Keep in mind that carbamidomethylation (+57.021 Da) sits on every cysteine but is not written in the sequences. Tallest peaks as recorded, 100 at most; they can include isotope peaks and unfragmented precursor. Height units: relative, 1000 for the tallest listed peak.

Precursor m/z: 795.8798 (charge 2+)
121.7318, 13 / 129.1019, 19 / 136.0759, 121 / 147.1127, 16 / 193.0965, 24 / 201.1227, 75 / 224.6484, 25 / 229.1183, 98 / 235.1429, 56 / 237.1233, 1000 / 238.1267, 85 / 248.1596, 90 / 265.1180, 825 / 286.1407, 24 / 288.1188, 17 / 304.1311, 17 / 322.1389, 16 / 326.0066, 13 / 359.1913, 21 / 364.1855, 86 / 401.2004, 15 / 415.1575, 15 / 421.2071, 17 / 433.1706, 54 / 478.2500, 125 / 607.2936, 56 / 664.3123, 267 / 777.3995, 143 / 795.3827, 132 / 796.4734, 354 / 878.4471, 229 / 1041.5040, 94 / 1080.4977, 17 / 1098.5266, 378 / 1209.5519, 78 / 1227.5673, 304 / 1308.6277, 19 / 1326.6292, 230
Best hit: TYVEGYTLGETETK, very high
PTMs: none
Chemical formula: C70H107N15O27
Monoisotopic mass: 1589.7461 Da
Intensity explained: 86%
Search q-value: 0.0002
Precursor neutral mass: 1589.745 Da
Residues whose order the peaks leave open: T1-Y2, T11-E12
Fragment ions:
237.1233 → a2
265.1180 → b2
1098.5266 → y10
1227.5673 → y11
664.3123 → y6
1326.6292 → y12
878.4471 → y8
777.3995 → y7
478.2500 → y4
136.0759 → imm(Y)
229.1183 → VE internal
1041.5040 → y9
248.1596 → y2
364.1855 → b3
238.1267 → a2 iso1
1209.5519 → y11-H2O
201.1227 → VE-CO internal
607.2936 → y5
286.1407 → VEG internal
359.1913 → y3-H2O
1308.6277 → y12-H2O
129.1019 → y1-H2O
288.1188 → GET internal
147.1127 → y1
322.1389 → GYT internal
401.2004 → TLGE internal

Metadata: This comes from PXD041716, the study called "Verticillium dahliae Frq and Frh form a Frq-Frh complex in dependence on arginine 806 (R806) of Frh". The sample originates from Verticillium dahliae JR2. Protease used: trypsin. The mass spectrometer used for acquisition was Q Exactive HF. The peak lists were processed by MaxQuant, which moves fragments of known charge to their 1+ m/z.